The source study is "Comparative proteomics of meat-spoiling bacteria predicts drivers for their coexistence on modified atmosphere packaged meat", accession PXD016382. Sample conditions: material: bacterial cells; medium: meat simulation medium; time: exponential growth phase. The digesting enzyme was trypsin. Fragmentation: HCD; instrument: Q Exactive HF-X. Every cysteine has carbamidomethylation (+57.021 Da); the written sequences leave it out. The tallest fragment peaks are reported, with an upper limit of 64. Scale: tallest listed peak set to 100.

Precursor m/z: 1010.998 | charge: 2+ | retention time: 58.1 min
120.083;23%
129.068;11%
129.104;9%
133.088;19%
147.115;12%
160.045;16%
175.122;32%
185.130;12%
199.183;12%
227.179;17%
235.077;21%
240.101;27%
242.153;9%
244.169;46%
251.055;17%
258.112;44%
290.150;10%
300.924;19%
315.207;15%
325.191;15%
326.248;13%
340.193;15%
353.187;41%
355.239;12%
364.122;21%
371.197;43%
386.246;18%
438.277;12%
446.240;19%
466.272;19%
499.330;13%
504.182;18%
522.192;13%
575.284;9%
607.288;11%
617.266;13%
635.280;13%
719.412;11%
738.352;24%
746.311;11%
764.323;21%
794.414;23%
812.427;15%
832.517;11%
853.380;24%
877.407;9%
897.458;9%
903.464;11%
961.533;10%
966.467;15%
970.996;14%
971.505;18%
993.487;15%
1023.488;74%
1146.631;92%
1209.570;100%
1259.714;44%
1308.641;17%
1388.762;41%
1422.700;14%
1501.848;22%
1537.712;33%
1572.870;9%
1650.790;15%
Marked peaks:
ion	m/z
y1	175.122
int(LI-CO)	199.183
int(LI)	227.179
b2-H2O	240.101
int(QL)	242.153
b2	258.112
y2	290.150
b3-H2O	353.187
int(QLI)	355.239
b3	371.197
y4	446.240
b4-H2O	466.272
y5	575.284
y6	738.352
b7-H2O	794.414
b7	812.427
y7	853.380
y8	966.467
y9	1023.488
y10	1209.570
y11	1308.641
y13	1537.712
y14	1650.790
Call: EQLIDNVWGLDYEGVDR - confident
Modifications: none; Chemical formula: C89H133N23O31; Monoisotopic mass: 2019.9538 Da; Explained intensity: 46%; Cleavages seen: 13 of 16; Precursor neutral mass: 2019.981 Da; Stretches of unproven order: E1-Q2, D5-N6, G14-V15